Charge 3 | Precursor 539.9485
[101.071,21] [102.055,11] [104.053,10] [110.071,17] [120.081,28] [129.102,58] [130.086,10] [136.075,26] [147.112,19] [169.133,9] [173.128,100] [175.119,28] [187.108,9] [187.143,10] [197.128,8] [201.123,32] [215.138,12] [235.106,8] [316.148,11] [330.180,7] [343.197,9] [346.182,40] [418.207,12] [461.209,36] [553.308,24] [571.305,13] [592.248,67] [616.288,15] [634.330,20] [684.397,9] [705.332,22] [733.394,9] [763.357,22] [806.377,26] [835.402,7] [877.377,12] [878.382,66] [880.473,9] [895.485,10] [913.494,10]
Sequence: VKDVELQTLMDGNR
Match probability: 0.99
Other candidates: nothing close
Modified residues: none; Formula: C67H116N20O24S; Calculated monoisotopic mass: 1616.8192 Da; Error: +2.8 ppm; Matched intensity: 35%; Backbone bonds with an ion: 8 of 13; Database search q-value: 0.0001; Order not fixed by the main ion series: V1-D3, V4-E5, L6-Q7, G12-N13
Fragment matches: 101.07: immonium Q, 102.06: immonium E, 104.05: immonium M, 175.12: y1, 343.20: b3, 346.18: y3, 461.21: y4, 571.31: b5, 592.25: y5, 705.33: y6, 806.38: y7, 895.49: b8-H2O, 913.49: b8

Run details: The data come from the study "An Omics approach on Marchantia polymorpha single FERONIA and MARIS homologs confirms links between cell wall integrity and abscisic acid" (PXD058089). Material from Marchantia polymorpha was analysed. Sample conditions: run type: fraction series; material: thallus with rhizoids; pooled conditions: Tak-1, Tak-2, Mpfer-1, Mpmri-1; extract: strong cation exchange fractionation; fraction: SCX fraction 8. Peptides were produced with trypsin as the protease. The instrument was Q Exactive Plus, and the fragmentation method was HCD.